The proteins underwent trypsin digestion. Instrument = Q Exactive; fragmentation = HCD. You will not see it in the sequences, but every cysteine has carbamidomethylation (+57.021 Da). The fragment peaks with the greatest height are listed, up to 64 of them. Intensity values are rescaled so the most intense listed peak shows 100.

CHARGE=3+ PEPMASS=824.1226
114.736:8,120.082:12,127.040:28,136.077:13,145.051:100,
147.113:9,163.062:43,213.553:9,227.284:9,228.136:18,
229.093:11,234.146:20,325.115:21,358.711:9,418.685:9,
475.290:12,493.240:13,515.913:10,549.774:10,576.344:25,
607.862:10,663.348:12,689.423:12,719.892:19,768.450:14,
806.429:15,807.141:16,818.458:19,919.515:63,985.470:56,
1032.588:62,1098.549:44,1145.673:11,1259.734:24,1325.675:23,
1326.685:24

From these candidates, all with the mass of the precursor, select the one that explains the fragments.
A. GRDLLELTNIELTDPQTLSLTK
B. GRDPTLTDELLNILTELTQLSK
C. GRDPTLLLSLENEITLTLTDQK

Answer: B
b and y ions matched to peaks: 1 for A, 17 for B and 5 for C.

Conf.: very high, 99%
Peak identities:
* 919.52 = y8
* 1032.59 = y9
* 985.47 = b9
* 1098.55 = b10
* 576.34 = y5
* 1259.73 = y11
* 1326.69 = b12 13C
* 1325.68 = b12
* 234.15 = y2
* 818.46 = y7
* 719.89 = b13^2
* 228.14 = int LN
* 493.24 = b9^2
* 663.35 = b12^2
* 689.42 = y6
* 475.29 = y4
* 1145.67 = y10
* 549.77 = b10^2
* 147.11 = y1